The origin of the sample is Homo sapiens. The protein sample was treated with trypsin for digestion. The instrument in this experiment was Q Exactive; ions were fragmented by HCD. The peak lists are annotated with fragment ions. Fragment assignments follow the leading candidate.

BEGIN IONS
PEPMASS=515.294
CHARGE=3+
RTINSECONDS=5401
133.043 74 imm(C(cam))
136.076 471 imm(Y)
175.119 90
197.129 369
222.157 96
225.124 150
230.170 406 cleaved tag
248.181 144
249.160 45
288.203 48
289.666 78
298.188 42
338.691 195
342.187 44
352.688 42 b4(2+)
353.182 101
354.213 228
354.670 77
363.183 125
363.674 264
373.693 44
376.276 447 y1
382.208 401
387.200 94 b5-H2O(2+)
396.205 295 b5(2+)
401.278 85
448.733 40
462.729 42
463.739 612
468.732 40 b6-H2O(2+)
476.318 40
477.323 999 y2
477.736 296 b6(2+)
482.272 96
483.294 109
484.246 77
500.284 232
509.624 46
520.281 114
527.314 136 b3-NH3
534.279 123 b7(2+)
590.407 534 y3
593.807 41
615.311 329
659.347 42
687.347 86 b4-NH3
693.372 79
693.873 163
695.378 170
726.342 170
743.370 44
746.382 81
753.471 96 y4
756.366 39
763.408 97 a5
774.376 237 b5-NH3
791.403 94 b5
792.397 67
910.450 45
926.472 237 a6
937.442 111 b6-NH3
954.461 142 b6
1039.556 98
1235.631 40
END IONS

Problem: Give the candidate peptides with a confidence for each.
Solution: (tmt)-RGTC(cam)SYLTK(tmt)
Certainty: 99%

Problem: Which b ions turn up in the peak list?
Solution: b4, b5, b6 and b7.